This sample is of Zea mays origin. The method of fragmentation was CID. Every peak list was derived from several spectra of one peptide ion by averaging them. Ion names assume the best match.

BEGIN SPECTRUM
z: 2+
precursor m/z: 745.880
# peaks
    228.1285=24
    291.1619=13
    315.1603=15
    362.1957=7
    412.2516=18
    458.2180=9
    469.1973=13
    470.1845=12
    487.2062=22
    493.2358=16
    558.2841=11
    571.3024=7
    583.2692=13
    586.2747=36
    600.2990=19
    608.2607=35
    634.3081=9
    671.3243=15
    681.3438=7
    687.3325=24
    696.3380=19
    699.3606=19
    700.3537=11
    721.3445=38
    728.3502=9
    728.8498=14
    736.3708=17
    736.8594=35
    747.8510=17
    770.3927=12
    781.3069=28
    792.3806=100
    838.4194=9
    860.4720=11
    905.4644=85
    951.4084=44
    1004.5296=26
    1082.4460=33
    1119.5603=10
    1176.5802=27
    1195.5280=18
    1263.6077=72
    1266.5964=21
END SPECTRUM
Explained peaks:
228.1285 b2
291.1619 y3
315.1603 b3
362.1957 y4
469.1973 b5-18
470.1845 b5-17
487.2062 b5
493.2358 y5
558.2841 a6
586.2747 b6
608.2607 y6
681.3438 b7-18
687.3325 y14-18^2+
696.3380 y14^2+
699.3606 b7
700.3537 b7 13C
721.3445 y7
736.8594 prec-18^2+
770.3927 b8
792.3806 y8
905.4644 y9
1004.5296 y10
1119.5603 y11
1176.5802 y12
1263.6077 y13
Putative peptide: VQSGDVIALDMASGK [0.99]
Mods: none | Theoretical neutral mass: 1489.7446 Da | Matched intensity: 69%